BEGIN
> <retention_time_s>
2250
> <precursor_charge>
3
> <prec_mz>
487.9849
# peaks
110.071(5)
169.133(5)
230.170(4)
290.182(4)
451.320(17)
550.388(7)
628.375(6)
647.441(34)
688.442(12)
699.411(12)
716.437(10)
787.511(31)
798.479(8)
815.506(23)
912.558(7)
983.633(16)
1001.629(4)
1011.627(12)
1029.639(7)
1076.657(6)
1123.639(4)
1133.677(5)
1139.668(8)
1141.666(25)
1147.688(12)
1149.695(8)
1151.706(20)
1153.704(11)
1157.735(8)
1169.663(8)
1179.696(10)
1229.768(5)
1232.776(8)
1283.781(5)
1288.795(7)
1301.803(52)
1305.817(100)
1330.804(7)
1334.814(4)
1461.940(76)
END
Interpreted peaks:
451.320	y1 +K(+304.21)
550.388	y2 +V
647.441	y3 +P
1001.629	y7
716.437	b4
815.506	b5 +V
912.558	b6 +P
1011.627	b7 +V
628.375	b3-NH3
699.411	b4-NH3
798.479	b5-NH3
688.442	a4
787.511	a5
983.633	a7
1461.940	precursor
Putative IDs:
#1 (+304.21)-RPSAVPVK(+304.21) (99%)
Modifications: a TMTpro tag on the N-terminus and a TMTpro tag on K8; Formula: C54[13C]14H118N14[15N]4O16; Explained intensity: 45%; Bonds covered: 5 of 7; Protein: Cytoskeleton-associated protein 5 (Ckap5, A0A8I6ALB1); Location: 1426-1433; Organism: Rattus norvegicus; Order taken from the database: P2-A4

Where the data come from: Sample source (organism): Rattus norvegicus. Conditions of this sample: material: hippocampus; time: young adult (8 weeks old at start); tmt mix: ethanol gavage and water gavage rats; fraction: 12. Protein cleavage by trypsin. Instrument used: Q Exactive HF.